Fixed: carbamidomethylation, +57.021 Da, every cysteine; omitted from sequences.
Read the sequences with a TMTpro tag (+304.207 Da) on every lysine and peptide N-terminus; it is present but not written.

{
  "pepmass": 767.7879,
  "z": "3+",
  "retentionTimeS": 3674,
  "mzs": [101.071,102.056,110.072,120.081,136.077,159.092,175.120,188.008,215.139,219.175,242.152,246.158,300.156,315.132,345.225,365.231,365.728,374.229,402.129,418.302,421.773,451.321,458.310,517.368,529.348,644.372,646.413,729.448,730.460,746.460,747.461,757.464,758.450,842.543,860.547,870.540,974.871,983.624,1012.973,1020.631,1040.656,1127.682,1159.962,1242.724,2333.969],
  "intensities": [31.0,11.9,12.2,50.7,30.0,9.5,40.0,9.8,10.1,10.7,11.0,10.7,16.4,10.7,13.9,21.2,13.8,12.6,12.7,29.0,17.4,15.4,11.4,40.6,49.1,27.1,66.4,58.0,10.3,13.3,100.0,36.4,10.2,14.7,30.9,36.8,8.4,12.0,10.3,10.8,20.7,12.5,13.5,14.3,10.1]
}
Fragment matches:
  101.071 immonium Q
  102.056 immonium E
  175.120 y1
  215.139 internal-TL
  242.152 internal-LQ
  246.158 y2
  300.156 internal-LDA
  315.132 internal-QAD
  345.225 y3
  418.302 b1
  458.310 y4
  517.368 b2
  529.348 y5
  644.372 y6
  646.413 b3
  729.448 b4-H2O
  747.461 b4
  757.464 y7
  842.543 b5-H2O
  860.547 b5
  870.540 y8
  983.624 y9
  1040.656 y10
  1127.682 y11
  1242.724 y12
Peptide call: LVETLQADSGLLLDALVAR
Confidence: 99%
Modifications: only the fixed ones
Chemical formula: C96[13C]7H178N24[15N]2O32
Monoisotopic mass: 2300.3276 Da
Error: +6.2 ppm
From protein: Nucleolar protein 3 (Nol3, Q9D1X0)
Position in protein: 19-37
Organism: Mus musculus
Neutral mass: 2300.342 Da
Residues the ladder does not order: Q6-A7

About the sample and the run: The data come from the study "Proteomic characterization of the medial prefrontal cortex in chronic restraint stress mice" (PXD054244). Sample species: Mus musculus. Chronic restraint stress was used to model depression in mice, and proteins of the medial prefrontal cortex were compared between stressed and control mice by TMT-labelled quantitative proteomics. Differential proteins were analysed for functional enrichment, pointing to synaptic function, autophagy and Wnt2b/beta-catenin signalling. Recorded for this sample: material: medial prefrontal cortex. Enzyme: trypsin. Source instrument: Orbitrap Fusion Lumos.